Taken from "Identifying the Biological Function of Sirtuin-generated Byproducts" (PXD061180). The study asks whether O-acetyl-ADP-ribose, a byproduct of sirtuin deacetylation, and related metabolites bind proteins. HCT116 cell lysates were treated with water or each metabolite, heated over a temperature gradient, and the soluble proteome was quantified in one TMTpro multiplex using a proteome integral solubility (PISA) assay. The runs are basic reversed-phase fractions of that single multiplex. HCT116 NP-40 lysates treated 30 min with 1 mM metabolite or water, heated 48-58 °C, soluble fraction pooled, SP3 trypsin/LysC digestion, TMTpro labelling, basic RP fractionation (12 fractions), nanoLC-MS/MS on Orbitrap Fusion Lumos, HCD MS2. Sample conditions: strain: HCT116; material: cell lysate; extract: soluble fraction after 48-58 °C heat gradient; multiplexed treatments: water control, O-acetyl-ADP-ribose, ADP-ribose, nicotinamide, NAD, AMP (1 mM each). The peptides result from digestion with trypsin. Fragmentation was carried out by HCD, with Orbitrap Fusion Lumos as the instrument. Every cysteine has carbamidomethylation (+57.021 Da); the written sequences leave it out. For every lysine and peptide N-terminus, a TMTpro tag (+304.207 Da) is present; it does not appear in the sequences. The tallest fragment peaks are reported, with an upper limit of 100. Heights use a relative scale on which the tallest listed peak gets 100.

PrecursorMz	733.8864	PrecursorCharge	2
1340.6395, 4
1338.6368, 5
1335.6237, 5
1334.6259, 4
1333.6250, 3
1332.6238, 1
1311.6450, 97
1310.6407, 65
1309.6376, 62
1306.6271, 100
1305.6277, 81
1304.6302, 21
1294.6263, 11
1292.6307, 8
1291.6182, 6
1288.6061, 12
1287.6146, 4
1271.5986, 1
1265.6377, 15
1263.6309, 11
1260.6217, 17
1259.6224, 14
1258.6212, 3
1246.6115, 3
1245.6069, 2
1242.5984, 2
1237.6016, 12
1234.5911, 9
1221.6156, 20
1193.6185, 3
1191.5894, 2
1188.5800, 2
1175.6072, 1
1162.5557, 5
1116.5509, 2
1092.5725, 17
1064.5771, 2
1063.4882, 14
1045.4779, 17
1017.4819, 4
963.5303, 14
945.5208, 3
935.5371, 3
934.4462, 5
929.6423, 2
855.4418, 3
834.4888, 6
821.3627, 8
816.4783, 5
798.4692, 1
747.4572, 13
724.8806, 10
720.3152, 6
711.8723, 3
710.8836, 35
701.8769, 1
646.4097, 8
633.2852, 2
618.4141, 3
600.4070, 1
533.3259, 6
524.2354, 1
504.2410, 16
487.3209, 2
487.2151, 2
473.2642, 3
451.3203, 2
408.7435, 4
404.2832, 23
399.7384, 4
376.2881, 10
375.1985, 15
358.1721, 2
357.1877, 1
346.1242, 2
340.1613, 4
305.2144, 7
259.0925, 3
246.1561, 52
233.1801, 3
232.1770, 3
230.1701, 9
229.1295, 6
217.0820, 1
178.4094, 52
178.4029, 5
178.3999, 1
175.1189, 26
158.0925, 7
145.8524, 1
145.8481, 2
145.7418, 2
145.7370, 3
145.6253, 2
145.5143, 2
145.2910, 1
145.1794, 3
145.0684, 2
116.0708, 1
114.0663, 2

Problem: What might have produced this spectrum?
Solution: VT[Formyl]LTSEEEAR [90%]

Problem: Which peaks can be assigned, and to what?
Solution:
y1: 175.1189
y2: 246.1561
y3: 375.1985
y4: 504.2410
y5: 633.2852
y6: 720.3152
y7: 821.3627
y8: 934.4462
y9: 1063.4882
b1: 404.2832
b2: 533.3259
b3: 646.4097
b4: 747.4572
b5: 834.4888
b6: 963.5303
b7: 1092.5725
b8: 1221.6156
y1-17: 158.0925
y2-17: 229.1295
y3-18: 357.1877
y3-17: 358.1721
y4-17: 487.2151
y9-18: 1045.4779
b5-18: 816.4783
b6-18: 945.5208
a1: 376.2881
a3: 618.4141
a6: 935.5371
a7: 1064.5771
a8: 1193.6185
prec-18^2: 724.8806
internal SEE: 346.1242
intact tag: 305.2144